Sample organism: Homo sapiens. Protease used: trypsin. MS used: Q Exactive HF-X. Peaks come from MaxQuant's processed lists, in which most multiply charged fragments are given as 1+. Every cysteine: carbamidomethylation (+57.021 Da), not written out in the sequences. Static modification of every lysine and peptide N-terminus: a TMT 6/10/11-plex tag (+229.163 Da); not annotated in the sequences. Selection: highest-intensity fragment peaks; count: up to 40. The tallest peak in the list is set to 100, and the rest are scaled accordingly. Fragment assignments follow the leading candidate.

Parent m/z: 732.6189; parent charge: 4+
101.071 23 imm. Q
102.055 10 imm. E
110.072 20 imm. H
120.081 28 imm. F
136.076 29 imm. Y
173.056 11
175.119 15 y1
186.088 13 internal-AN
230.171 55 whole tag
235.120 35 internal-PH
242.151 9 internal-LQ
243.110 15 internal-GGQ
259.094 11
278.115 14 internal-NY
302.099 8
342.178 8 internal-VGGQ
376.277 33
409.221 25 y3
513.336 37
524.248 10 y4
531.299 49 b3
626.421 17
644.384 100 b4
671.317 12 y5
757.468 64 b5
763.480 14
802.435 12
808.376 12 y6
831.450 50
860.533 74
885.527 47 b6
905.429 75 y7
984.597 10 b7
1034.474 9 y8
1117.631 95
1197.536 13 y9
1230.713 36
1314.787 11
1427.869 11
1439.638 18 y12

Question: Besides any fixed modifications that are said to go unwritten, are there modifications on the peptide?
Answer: No, there is none to report.

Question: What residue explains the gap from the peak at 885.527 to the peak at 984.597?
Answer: That is a gap of 99.070, so it matches valine (V) (residue mass 99.068).

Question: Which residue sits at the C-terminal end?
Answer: Residue: arginine (R).

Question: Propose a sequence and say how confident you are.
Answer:
* TAELLQVANYGVGGQYEPHFDFSR, almost certain, 99%

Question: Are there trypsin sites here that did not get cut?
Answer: Zero missed sites.

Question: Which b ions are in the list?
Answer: b3, b4, b5, b6 and b7.

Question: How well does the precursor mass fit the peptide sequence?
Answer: The error is +0.4 ppm, given a calculated m/z of 732.6186.

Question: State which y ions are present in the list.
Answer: y1, y3, y4, y5, y6, y7, y8, y9 and y12.